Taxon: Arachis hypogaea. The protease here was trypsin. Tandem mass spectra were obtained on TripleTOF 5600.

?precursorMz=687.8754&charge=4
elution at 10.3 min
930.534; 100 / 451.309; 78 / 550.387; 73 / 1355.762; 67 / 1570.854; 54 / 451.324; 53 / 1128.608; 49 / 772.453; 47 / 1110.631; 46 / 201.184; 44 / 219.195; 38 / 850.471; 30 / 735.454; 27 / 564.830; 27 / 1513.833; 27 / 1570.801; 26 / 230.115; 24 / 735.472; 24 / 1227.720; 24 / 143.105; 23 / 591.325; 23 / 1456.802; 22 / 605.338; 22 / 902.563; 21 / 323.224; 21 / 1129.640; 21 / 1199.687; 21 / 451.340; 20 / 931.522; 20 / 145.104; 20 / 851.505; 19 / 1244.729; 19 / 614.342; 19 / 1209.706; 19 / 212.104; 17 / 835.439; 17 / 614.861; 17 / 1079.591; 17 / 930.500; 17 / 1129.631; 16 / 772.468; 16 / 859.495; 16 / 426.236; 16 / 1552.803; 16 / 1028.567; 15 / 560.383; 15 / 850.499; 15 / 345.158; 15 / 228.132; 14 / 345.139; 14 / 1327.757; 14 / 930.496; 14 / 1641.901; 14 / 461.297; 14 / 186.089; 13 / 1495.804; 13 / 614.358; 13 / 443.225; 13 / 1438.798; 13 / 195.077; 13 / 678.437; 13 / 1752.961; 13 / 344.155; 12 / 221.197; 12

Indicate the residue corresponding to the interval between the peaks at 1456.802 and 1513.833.
The gap equals 57.031 and corresponds to glycine (G), which has a residue mass of 57.021.

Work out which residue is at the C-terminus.
K = lysine.

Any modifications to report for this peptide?
Yes, record an iTRAQ 8-plex tag on the N-terminus and an iTRAQ 8-plex tag on K21.

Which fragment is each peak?
mz,ion
930.53,b6+
550.39,y2+
1355.76,b10+
1570.85,b13+
451.32,y1+
1110.63,b8-H2O+
564.83,b8++
1513.83,b12+
230.12,int QT
735.47,y4+
1227.72,b9+
1456.80,b11+
605.34,b9-H2O++
1209.71,b9-H2O+
212.10,int QT-H2O
614.86,b9++ M+1
1079.59,y7+
772.47,b4+
859.50,b5+
426.24,int PTVQ
560.38,b2+
850.50,y5+
345.14,int TQD
186.09,int GQ
1495.80,b12-H2O+
614.36,b9++
1438.80,b11-H2O+
678.44,y3+
1752.96,b15-H2O+
344.16,int QTGG

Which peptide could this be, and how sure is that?
(itraq8)-RVPDSAPTVQTGGVTQDGQVK(itraq8) (prob. 99%)

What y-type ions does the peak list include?
y1, y2, y3, y4, y5 and y7.